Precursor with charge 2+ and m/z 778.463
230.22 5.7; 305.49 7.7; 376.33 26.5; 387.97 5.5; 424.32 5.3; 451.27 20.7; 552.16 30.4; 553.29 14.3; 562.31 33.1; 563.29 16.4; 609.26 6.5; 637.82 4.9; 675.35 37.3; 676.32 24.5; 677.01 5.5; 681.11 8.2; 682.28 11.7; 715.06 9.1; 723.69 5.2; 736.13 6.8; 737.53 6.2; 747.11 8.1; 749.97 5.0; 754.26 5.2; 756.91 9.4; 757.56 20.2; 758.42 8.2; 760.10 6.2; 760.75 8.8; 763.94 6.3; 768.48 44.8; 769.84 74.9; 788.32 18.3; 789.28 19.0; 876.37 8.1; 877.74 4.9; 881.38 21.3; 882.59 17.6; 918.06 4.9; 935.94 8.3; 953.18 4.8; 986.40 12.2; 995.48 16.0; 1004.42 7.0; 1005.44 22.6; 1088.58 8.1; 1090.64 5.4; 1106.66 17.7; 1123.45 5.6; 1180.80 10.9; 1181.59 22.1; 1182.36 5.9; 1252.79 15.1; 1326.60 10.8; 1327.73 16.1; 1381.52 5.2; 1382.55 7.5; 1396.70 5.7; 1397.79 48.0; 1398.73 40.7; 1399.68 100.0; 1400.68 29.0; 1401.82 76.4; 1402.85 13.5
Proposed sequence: (tmtpro)-AGELISETK(tmtpro)
Conf.: secure, 99%
Alternative assignments: none
Mods: a TMTpro tag on the N-terminus and a TMTpro tag on K9; Cleavages seen: 7 of 8; Protein: Nebulin-related-anchoring protein (NRAP, Q86VF7); Organism: Homo sapiens; Precursor neutral mass: 1554.911 Da; Residues the ladder does not order: S6-E7
Fragment matches: 376.33 -> b1; 451.27 -> y1; 552.16 -> y2; 553.29 -> y2 isotope; 562.31 -> b3; 563.29 -> b3 isotope; 675.35 -> b4; 768.48 -> y4; 769.84 -> p-H2O++; 788.32 -> b5; 881.38 -> y5; 986.40 -> b7-H2O; 1004.42 -> b7; 1106.66 -> y7-NH3; 1123.45 -> y7; 1180.80 -> y8

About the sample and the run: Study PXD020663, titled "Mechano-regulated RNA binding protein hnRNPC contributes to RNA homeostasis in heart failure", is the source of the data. The material is from Homo sapiens. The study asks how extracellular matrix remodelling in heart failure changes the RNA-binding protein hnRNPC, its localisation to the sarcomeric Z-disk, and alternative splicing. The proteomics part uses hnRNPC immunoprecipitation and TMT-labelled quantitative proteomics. FASP tryptic digestion, TMTpro 16-plex or TMT 10-plex labelling, basic reversed-phase prefractionation into 10 concatenated fractions, nanoLC on C18 Orbitrap Fusion Lumos, data-dependent SPS-MS3 reporter quantitation. Proteins were subjected to digestion with trypsin. Spectra from Orbitrap Fusion Lumos, fragmentation method CID. Low-resolution MS/MS; allow 0.5 m/z on fragment masses.